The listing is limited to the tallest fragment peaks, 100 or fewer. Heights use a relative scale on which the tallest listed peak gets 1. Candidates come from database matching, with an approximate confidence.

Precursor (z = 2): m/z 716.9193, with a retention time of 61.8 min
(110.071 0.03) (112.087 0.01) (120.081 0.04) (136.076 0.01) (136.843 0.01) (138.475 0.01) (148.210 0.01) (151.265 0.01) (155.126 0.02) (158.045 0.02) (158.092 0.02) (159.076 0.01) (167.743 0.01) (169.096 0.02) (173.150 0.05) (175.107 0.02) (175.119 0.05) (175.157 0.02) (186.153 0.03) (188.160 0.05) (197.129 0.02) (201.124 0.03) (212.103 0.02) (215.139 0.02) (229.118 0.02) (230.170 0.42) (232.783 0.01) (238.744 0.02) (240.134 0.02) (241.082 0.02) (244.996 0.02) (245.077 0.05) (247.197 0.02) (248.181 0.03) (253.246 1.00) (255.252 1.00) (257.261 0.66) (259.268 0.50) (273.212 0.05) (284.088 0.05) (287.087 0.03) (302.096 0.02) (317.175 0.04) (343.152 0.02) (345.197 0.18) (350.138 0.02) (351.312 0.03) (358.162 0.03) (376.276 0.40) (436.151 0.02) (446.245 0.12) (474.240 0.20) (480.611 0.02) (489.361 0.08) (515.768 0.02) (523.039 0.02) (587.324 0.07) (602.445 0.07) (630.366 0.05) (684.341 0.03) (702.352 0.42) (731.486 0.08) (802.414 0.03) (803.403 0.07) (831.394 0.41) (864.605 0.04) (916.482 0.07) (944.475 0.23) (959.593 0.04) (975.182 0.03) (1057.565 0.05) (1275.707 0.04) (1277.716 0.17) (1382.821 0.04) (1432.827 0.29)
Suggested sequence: [TMT6plex]-DELDELIK[TMT6plex] (prob. 0.50); alternatively [TMT6plex]-DEIDEIIK[TMT6plex] (prob. 0.50)
Neutral mass: 1431.824 Da
Peaks accounted for, taking the likeliest candidate: cleaved tag = 230.17, b1 = 345.20, int ELD = 358.16, y1 = 376.28, a2 = 446.25, b2 = 474.24, y2 = 489.36, b3 = 587.32, y3 = 602.45, b4-18 = 684.34, b4 = 702.35, y4 = 731.49, a5 = 803.40, b5 = 831.39, a6 = 916.48, b6 = 944.48, y6 = 959.59, b7 = 1057.57, parent = 1432.83

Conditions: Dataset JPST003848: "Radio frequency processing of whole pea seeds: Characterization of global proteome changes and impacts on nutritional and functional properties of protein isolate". The biological source of the sample is Lathyrus oleraceus subsp. oleraceus. Conditions of this sample: material: seed protein isolate. Proteins were cut into peptides with trypsin. Instrument | Q Exactive.